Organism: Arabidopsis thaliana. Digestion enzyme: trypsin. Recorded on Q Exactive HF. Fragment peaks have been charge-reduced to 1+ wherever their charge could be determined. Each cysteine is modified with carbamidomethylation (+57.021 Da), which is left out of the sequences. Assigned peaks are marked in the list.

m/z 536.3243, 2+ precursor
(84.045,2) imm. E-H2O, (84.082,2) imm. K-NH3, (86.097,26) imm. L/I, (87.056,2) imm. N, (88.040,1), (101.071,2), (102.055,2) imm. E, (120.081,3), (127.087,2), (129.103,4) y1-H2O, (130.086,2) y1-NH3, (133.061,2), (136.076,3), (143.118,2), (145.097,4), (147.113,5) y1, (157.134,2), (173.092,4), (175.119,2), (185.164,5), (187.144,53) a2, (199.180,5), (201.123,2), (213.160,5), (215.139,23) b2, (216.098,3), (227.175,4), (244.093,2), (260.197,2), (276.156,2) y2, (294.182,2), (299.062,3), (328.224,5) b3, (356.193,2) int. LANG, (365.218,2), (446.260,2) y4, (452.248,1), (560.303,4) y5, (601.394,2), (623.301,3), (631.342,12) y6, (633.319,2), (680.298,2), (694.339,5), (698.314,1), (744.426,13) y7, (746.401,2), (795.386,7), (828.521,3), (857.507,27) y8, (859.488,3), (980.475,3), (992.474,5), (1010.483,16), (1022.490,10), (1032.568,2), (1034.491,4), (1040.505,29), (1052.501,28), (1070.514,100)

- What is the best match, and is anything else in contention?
  TILLANGIEK, 0.99

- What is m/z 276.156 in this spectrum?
  Peak m/z 276.156 -> y2: the last 2 residues (EK), charge 1+.